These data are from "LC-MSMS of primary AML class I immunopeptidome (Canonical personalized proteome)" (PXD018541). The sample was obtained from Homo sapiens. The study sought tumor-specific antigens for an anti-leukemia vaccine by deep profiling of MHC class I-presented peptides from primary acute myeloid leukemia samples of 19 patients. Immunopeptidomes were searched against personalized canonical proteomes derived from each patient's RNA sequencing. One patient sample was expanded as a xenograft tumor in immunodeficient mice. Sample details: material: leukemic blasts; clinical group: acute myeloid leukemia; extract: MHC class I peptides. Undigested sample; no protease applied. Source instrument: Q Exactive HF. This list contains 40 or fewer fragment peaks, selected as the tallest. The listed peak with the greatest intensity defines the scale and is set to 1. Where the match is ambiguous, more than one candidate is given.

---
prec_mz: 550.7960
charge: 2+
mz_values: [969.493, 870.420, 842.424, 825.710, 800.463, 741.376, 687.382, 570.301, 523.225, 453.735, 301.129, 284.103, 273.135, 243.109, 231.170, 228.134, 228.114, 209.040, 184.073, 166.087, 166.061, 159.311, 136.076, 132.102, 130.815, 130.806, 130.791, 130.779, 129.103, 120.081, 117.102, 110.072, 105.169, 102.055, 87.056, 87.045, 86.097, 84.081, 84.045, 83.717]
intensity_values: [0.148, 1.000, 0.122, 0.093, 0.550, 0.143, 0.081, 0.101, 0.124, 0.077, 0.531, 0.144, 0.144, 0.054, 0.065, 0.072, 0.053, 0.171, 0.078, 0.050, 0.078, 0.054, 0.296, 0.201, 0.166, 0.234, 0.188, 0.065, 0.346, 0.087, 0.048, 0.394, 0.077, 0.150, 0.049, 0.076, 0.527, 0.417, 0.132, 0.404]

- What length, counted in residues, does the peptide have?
  9 amino acid residues.

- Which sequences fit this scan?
  YHLRGNEVL [0.99]

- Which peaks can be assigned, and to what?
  {"immonium E-H2O": 84.045, "immonium L/I": 86.097, "immonium N": 87.056, "immonium E": 102.055, "immonium H": 110.072, "y1": 132.102, "immonium Y": 136.076, "y2": 231.170, "a2": 273.135, "b2": 301.129, "y6": 687.382, "b6": 741.376, "y7": 800.463, "a7": 842.424, "b7": 870.420, "b8": 969.493}

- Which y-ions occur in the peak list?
  y1, y2, y6 and y7.

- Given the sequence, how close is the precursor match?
  Taking 550.7960 as the calculated m/z, the error equals 0.0 ppm.

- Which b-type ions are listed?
  b2, b6, b7 and b8.